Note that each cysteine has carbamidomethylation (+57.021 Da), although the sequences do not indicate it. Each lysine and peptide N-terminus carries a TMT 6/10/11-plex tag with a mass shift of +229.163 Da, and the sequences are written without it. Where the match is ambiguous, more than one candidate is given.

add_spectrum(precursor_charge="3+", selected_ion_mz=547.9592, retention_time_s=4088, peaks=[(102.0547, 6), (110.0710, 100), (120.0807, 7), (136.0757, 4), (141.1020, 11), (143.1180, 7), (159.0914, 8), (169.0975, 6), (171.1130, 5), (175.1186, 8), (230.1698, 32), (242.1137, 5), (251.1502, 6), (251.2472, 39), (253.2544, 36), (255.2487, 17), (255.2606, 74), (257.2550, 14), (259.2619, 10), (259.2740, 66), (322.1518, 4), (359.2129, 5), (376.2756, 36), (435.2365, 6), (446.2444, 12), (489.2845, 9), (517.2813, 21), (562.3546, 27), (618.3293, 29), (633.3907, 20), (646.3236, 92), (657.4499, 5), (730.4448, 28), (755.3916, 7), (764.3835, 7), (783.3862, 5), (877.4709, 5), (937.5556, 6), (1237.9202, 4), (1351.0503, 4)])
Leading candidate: ESAEHEPAWK
Chance of being right: 99%
Other possibilities: none
Elemental formula: C68[13C]8H114N16[15N]2O22; Monoisotopic mass: 1640.8564 Da; Matched intensity: 57%; Bonds covered: 9 of 9; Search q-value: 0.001; Residues the ladder does not order: none
Assignments: 110.0710 immonium H, 646.3236 b4, 376.2756 y1, 230.1698 whole tag, 618.3293 a4, 730.4448 y4, 562.3546 y2, 517.2813 b3, 633.3907 y3, 446.2444 b2, 141.1020 PA-CO internal, 489.2845 a3, 159.0914 immonium W, 755.3916 a5, 102.0547 immonium E, 169.0975 PA internal, 359.2129 b1, 783.3862 b5

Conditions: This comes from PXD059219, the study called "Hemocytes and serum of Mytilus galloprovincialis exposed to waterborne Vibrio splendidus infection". Sampled organism(s): Mytilus galloprovincialis. Sample details: run type: fraction series; material: hemocytes; tmt mix: 5 control and 5 Vibrio splendidus infected pools; fraction: high pH fraction 5. Enzyme: trypsin. Instrument used: LTQ Orbitrap Elite.